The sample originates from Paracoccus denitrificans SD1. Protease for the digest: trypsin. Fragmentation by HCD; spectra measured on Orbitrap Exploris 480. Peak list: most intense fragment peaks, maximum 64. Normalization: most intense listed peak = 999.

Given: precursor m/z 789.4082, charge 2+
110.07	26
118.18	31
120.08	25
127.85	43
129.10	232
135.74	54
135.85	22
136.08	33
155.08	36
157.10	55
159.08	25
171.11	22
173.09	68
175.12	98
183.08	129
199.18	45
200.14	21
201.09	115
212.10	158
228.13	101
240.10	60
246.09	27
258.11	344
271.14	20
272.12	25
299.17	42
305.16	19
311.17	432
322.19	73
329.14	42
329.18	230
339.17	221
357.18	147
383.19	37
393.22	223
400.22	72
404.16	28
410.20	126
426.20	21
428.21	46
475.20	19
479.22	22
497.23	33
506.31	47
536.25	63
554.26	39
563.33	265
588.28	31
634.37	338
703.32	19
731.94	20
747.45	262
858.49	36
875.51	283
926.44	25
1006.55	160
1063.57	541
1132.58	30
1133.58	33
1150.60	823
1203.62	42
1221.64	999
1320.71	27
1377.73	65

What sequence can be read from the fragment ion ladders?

From precursor m/z 789.4082 and charge 2+, the neutral mass comes to 1576.802 Da.

The y series is read from the C-terminus and starts from water plus a proton (19.018):
y1 175.12: +156.10 = R
y2 322.19: +147.07 = F
y3 393.22: +71.03 = A
y4 506.31: +113.09 = L/I
y5 563.33: +57.02 = G
y6 634.37: +71.04 = A
y7 747.45: +113.08 = L/I
y8 875.51: +128.06 = Q
y9 1006.55: +131.04 = M
y10 1063.57: +57.02 = G
y11 1150.60: +87.03 = S
y12 1221.64: +71.04 = A
y13 1320.71: +99.07 = V
y14 1377.73: +57.02 = G
MH+ minus the last y ion: 200.08 = a gap (could be A + E, or C + P, in either order)

b ladder, read from the N-terminal end, beginning with a proton (1.007):
b2 201.09: +200.08 = a gap (could be A + E, in either order)
b3 258.11: +57.02 = G
b4 357.18: +99.07 = V
b5 428.21: +71.03 = A

So far the sequence reads [200.08]GVASGMQLAGLAFR, with masses in place of the unread parts. L stands for leucine or isoleucine, which have the same mass.

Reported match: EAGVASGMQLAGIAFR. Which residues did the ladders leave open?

Gap 200.08 -> EA (200.080)
Its calculated mass is 1576.803 Da, and the precursor gives 1576.802.

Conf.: high, 99%
Peak identities: 175.12 y1; 322.19 y2; 393.22 y3; 506.31 y4; 563.33 y5; 634.37 y6; 747.45 y7; 875.51 y8; 1006.55 y9; 1063.57 y10; 1150.60 y11; 1221.64 y12; 1320.71 y13; 1377.73 y14; 201.09 b2; 258.11 b3; 357.18 b4; 428.21 b5; 305.16 y2-NH3; 858.49 y8-NH3; 1133.58 y11-NH3; 183.08 b2-H2O; 240.10 b3-H2O; 339.17 b4-H2O; 410.20 b5-H2O; 497.23 b6-H2O; 554.26 b7-H2O; 926.44 b10-H2O; 173.09 a2; 329.18 a4; 400.22 a5; 129.10 int GV-CO; 157.10 int GV; 159.08 int AS; 171.11 int VA; 228.13 int AGV; 299.17 int AGVA; 404.16 int SGMQ; 120.08 immonium F